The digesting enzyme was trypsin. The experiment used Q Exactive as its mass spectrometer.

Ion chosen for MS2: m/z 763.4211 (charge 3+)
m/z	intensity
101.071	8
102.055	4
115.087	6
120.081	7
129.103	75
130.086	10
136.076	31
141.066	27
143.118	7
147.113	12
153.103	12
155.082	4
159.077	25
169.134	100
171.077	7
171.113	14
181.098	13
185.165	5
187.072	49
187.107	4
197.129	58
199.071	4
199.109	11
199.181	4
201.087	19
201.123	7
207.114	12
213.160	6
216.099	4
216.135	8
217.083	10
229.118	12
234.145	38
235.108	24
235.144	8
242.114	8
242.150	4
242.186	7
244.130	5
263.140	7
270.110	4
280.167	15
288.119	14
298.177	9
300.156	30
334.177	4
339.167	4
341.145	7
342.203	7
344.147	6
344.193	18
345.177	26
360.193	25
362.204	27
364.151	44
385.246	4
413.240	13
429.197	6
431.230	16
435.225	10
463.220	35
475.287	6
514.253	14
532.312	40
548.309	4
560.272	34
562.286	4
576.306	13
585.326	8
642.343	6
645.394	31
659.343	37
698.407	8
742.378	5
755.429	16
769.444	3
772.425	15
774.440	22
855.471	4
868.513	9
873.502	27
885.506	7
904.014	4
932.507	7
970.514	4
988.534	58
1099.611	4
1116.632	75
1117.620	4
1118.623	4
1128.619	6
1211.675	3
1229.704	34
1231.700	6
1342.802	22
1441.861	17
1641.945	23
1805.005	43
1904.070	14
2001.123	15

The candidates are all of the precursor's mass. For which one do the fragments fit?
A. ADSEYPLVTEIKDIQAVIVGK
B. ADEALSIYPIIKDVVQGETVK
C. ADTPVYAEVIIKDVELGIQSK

C, ADTPVYAEVIIKDVELGIQSK. For the b and y ions, the match counts are 2 for A, 2 for B and 19 for C.

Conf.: 99%
Assigned peaks:
ion	m/z
imm Q	101.071
imm E	102.055
y1-H2O	129.103
y1-NH3	130.086
imm Y	136.076
internal LG-CO	143.118
y1	147.113
a2	159.077
internal PV-CO	169.134
internal LG	171.113
internal TP-H2O	181.098
internal VI-CO	185.165
b2	187.072
internal PV	197.129
internal DT-H2O	199.071
internal TP	199.109
internal AE	201.087
internal EV-CO	201.123
internal YA-CO	207.114
internal VI	213.160
internal QS	216.099
y2-H2O	216.135
internal DT	217.083
internal EV	229.118
y2	234.145
internal YA	235.108
internal VY-CO	235.144
internal IQ	242.150
internal IK	242.186
internal KD	244.130
internal VY	263.140
b3-H2O	270.110
internal TPV-H2O	280.167
b3	288.119
internal TPV	298.177
internal AEV	300.156
internal VYA	334.177
internal EVI	342.203
internal DVE	344.147
y3-H2O	344.193
y3-NH3	345.177
internal PVY	360.193
y3	362.204
internal YAE	364.151
internal AEVI	413.240
internal PVYA	431.230
internal VYAE	463.220
y4	475.287
y5	532.312
internal PVYAE	560.272
b12-NH3 2+	642.343
y6	645.394
internal PVYAEV	659.343
y7	774.440
y8	873.502
y9-H2O	970.514
y9	988.534
y10-NH3	1099.611
y10	1116.632
y11	1229.704
y12	1342.802
y13	1441.861
y15	1641.945
y16	1805.005
y17	1904.070
y18	2001.123